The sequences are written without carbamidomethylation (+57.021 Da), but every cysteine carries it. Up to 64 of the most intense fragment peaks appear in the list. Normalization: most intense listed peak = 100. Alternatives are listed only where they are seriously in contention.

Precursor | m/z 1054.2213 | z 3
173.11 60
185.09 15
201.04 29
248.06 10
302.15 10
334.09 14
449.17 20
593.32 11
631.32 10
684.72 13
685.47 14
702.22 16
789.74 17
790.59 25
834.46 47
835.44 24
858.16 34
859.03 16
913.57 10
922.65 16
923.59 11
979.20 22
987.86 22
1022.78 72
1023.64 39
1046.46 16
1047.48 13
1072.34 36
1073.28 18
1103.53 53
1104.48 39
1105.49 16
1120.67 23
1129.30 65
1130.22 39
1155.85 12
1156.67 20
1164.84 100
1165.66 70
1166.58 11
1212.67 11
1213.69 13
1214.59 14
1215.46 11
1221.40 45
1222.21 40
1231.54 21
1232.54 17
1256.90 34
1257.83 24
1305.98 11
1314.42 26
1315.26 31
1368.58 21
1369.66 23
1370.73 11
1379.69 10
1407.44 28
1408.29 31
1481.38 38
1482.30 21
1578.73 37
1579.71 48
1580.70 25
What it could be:
  SIFGEDALANVSIEK[Label:13C(6)15N(2)]PIHQGPDAAVTGHIR[Label:13C(6)15N(4)]	near certain, 99%
Modified residues: a heavy SILAC label on K15 and a heavy SILAC label on R30
Molecular formula: C126[13C]12H220N34[15N]6O44
Calculated mass: 3159.6432 Da
Explained intensity: 58%
Taxon: Homo sapiens
Explained peaks:
173.11	a2
185.09	y1
201.04	b2
593.32	y5
684.72	y13++
702.22	b7-H2O
789.74	y15++
834.46	y8
835.44	y8 iso1
858.16	y16++
913.57	y17-H2O++ or y26-H2O+++
922.65	y17++
979.20	y18++
1022.78	y19++
1046.46	y10
1047.48	y10 iso1
1072.34	y20++
1103.53	y11
1104.48	y11 iso1
1129.30	y21++
1164.84	y22++
1214.59	y12-NH3
1215.46	y12-NH3 iso1
1221.40	y23++
1231.54	y12
1232.54	y12 iso1
1256.90	y24++
1314.42	y25++
1368.58	y13
1369.66	y26-H2O++
1407.44	y27++
1578.73	y15

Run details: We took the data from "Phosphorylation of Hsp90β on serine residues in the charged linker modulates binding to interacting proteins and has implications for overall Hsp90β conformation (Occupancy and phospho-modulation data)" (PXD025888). The sample analysed here came from Homo sapiens. Run on Orbitrap Fusion. Fragments were measured at unit resolution, so match them within 0.5 m/z.